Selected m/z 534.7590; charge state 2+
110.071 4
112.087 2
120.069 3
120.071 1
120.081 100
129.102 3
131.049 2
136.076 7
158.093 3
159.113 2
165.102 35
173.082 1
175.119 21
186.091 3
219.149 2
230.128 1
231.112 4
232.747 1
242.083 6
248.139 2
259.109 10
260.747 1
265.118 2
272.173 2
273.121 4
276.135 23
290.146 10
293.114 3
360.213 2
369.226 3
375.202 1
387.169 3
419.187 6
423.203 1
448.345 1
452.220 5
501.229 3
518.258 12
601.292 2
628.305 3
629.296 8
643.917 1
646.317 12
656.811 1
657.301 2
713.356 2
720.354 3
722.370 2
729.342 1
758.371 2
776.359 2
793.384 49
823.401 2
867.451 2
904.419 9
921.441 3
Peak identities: 175.119 [y1 +R] | 290.146 [y2 +D] | 419.187 [y3 +E] | 518.258 [y4 +V] | 646.317 [y5 +Q] | 793.384 [y6 +F] | 921.441 [y7 +Q] | 276.135 [b2 +FQ] | 423.203 [b3 +F] | 158.093 [y1-NH3] | 273.121 [y2-NH3] | 501.229 [y4-NH3] | 628.305 [y5-H2O] | 629.296 [y5-NH3] | 776.359 [y6-NH3] | 904.419 [y7-NH3] | 452.220 [y7-H2O++] | 259.109 [b2-NH3] | 248.139 [a2] | 375.202 [FQV internal] | 112.087 [imm R-NH3] | 120.081 [imm F]
Matches:
1) FQFQVEDR [99%]
PTMs: none
Calculated monoisotopic mass: 1067.5036 Da
Mass error: -0.2 ppm
Cleavages seen: 7 of 7
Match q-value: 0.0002
Protein: FRAS1-related extracellular matrix protein 2 (FREM2, Q5SZK8)
Protein positions: 802-809
Neutral mass: 1067.503 Da
Peptide ends: one end was not made by the enzyme
Stretches of unproven order: none

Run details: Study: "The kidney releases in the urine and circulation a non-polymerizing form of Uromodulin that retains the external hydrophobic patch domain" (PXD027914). Origin (species): Homo sapiens. The sample: material: urine; method: Orbitrap Exploris 480, FAIMS 3 compensation voltages, 180 min gradient. For digestion, trypsin was used. Tandem mass spectra were obtained by HCD.